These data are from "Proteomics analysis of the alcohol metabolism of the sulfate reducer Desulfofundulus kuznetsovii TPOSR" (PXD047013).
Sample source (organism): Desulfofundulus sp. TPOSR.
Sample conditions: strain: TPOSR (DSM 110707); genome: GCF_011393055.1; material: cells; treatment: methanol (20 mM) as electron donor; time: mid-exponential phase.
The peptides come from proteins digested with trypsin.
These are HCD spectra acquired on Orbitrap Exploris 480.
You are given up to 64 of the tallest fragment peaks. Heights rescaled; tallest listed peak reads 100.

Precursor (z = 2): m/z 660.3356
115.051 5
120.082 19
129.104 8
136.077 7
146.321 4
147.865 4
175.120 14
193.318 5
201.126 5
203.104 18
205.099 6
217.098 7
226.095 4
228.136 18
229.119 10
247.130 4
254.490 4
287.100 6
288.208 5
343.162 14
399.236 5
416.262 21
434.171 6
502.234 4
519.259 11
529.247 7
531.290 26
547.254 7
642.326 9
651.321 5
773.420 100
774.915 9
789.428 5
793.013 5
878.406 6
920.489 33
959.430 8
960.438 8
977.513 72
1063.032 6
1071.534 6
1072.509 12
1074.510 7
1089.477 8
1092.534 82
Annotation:
  175.120 y1
  288.208 y2
  416.262 y3
  531.290 y4
  773.420 y6
  920.489 y7
  977.513 y8
  1092.534 y9
  115.051 b2
  228.136 b3
  343.162 b4
  547.254 b6
  399.236 y3-NH3
  529.247 b6-H2O
  642.326 b7-H2O
  519.259 a6
  201.126 ID-CO internal
  205.099 GF internal
  229.119 ID internal
  120.082 immonium F
Best candidate: GGIDGFLEDQLR
Conf.: 0.99
Molecular formula: C57H90N16O20
Monoisotopic mass: 1318.6517 Da
Precursor mass error: +3.7 ppm
Share of listed intensity explained: 74%
Cleavages seen: 9 of 11
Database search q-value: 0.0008
Neutral mass: 1318.657 Da
Order not shown by the fragments: L7-E8